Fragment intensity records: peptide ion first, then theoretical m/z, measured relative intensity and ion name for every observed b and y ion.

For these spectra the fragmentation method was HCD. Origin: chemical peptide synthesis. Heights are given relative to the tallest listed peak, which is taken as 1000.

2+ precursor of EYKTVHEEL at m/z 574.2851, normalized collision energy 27
mz 132.102 height 378 assignment y1+
mz 261.145 height 163 assignment y2+
mz 293.113 height 136 assignment b2+
mz 379.695 height 124 assignment b6++
mz 390.187 height 174 assignment y3+
mz 421.208 height 239 assignment b3+
mz 428.232 height 359 assignment y7++
mz 444.217 height 377 assignment b7++
mz 508.738 height 1000 assignment b8++
mz 509.764 height 631 assignment y8++
mz 522.256 height 97 assignment b4+
mz 527.246 height 695 assignment y4+
mz 621.324 height 79 assignment b5+
mz 626.314 height 219 assignment y5+
mz 727.362 height 760 assignment y6+
mz 758.383 height 327 assignment b6+
mz 855.457 height 804 assignment y7+
mz 887.426 height 221 assignment b7+
mz 1016.468 height 78 assignment b8+
mz 1018.520 height 37 assignment y8+

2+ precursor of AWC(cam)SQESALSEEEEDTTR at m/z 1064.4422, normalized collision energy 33
mz 175.119 height 100 assignment y1+
mz 258.124 height 535 assignment b2+
mz 377.214 height 341 assignment y3+
mz 418.154 height 186 assignment b3+
mz 492.241 height 121 assignment y4+
mz 621.284 height 154 assignment y5+
mz 750.326 height 166 assignment y6+
mz 879.369 height 340 assignment y7+
mz 920.357 height 96 assignment b8+
mz 1008.412 height 499 assignment y8+
mz 1095.444 height 1000 assignment y9+
mz 1208.528 height 617 assignment y10+
mz 1279.565 height 535 assignment y11+
mz 1366.597 height 827 assignment y12+
mz 1495.639 height 310 assignment y13+
mz 1710.730 height 101 assignment y15+

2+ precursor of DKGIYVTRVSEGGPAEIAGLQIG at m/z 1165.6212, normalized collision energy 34
mz 244.129 height 130 assignment b2+
mz 301.151 height 156 assignment b3+
mz 317.182 height 103 assignment y3+
mz 414.235 height 178 assignment b4+
mz 577.298 height 125 assignment b5+
mz 676.366 height 121 assignment b6+
mz 681.854 height 73 assignment b13++
mz 730.381 height 78 assignment b14++
mz 765.899 height 253 assignment b15++
mz 830.420 height 1000 assignment b16++
mz 886.963 height 260 assignment b17++
mz 922.481 height 195 assignment b18++
mz 933.515 height 114 assignment b8+
mz 950.992 height 339 assignment b19++
mz 1007.534 height 151 assignment b20++
mz 1071.563 height 187 assignment b21++
mz 1248.658 height 201 assignment b11+
mz 1305.680 height 77 assignment b12+
mz 1362.701 height 132 assignment b13+

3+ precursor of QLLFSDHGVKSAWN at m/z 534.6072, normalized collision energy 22
mz 133.061 height 214 assignment y1+
mz 242.150 height 150 assignment b2+
mz 319.140 height 39 assignment y2+
mz 355.234 height 19 assignment b3+
mz 449.725 height 68 assignment b8++
mz 449.730 height 68 assignment y8++
mz 477.209 height 22 assignment y4+
mz 507.244 height 76 assignment y9++
mz 550.760 height 866 assignment y10++
mz 605.304 height 15 assignment y5+
mz 624.294 height 1000 assignment y11++
mz 680.836 height 761 assignment y12++
mz 704.361 height 42 assignment b6+
mz 704.373 height 42 assignment y6+
mz 737.378 height 92 assignment y13++
mz 761.394 height 74 assignment y7+

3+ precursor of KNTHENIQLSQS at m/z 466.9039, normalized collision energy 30
mz 106.050 height 469 assignment y1+
mz 234.108 height 61 assignment y2+
mz 362.672 height 74 assignment b6++
mz 419.214 height 170 assignment b7++
mz 483.244 height 1000 assignment b8++
mz 539.786 height 429 assignment b9++
mz 583.302 height 191 assignment b10++
mz 837.421 height 131 assignment b7+
mz 965.480 height 104 assignment b8+

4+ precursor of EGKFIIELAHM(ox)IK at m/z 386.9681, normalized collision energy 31
mz 147.113 height 1000 assignment y1+
mz 187.071 height 269 assignment b2+
mz 260.197 height 547 assignment y2+
mz 272.649 height 279 assignment y4++
mz 308.168 height 309 assignment y5++
mz 364.710 height 293 assignment y6++
mz 407.232 height 463 assignment y3+
mz 429.225 height 255 assignment b11+++
mz 429.231 height 255 assignment y7++
mz 485.773 height 204 assignment y8++
mz 544.291 height 427 assignment y4+
mz 575.319 height 192 assignment b5+
mz 615.328 height 588 assignment y5+
mz 728.412 height 321 assignment y6+
mz 857.455 height 209 assignment y7+

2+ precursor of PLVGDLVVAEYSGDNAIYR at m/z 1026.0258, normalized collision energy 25
mz 211.144 height 114 assignment b2+
mz 310.213 height 103 assignment b3+
mz 338.182 height 82 assignment y2+
mz 482.261 height 162 assignment b5+
mz 595.345 height 251 assignment b6+
mz 636.346 height 93 assignment y5+
mz 694.413 height 544 assignment b7+
mz 793.482 height 470 assignment b8+
mz 808.395 height 167 assignment y7+
mz 864.519 height 270 assignment b9+
mz 895.427 height 444 assignment y8+
mz 977.499 height 100 assignment y18++
mz 993.562 height 292 assignment b10+
mz 1058.490 height 428 assignment y9+
mz 1187.533 height 402 assignment y10+
mz 1258.570 height 832 assignment y11+
mz 1357.638 height 1000 assignment y12+
mz 1456.707 height 361 assignment y13+
mz 1569.791 height 93 assignment y14+
mz 1741.839 height 117 assignment y16+

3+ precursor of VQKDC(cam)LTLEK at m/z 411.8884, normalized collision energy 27
mz 147.113 height 604 assignment y1+
mz 228.134 height 198 assignment b2+
mz 236.132 height 14 assignment b4++
mz 245.647 height 46 assignment y4++
mz 276.155 height 415 assignment y2+
mz 302.189 height 12 assignment y5++
mz 316.147 height 51 assignment b5++
mz 356.229 height 7 assignment b3+
mz 372.689 height 25 assignment b6++
mz 382.205 height 12 assignment y6++
mz 389.239 height 420 assignment y3+
mz 423.213 height 43 assignment b7++
mz 439.718 height 11 assignment y7++
mz 471.256 height 47 assignment b4+
mz 490.287 height 918 assignment y4+
mz 503.766 height 1000 assignment y8++
mz 544.276 height 10 assignment b9++
mz 567.795 height 470 assignment y9++
mz 603.371 height 205 assignment y5+
mz 631.287 height 133 assignment b5+
mz 744.371 height 26 assignment b6+
mz 763.402 height 208 assignment y6+
mz 845.419 height 40 assignment b7+
mz 878.429 height 525 assignment y7+
mz 958.503 height 10 assignment b8+
mz 1006.524 height 30 assignment y8+

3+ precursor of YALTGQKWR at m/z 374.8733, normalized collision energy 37
mz 175.119 height 586 assignment y1+
mz 235.108 height 104 assignment b2+
mz 309.180 height 25 assignment y4++
mz 337.690 height 200 assignment y5++
mz 348.192 height 12 assignment b3+
mz 361.198 height 550 assignment y2+
mz 388.214 height 252 assignment y6++
mz 444.756 height 32 assignment y7++
mz 480.275 height 13 assignment y8++
mz 489.293 height 501 assignment y3+
mz 617.352 height 189 assignment y4+
mz 674.373 height 886 assignment y5+
mz 775.421 height 1000 assignment y6+
mz 888.505 height 35 assignment y7+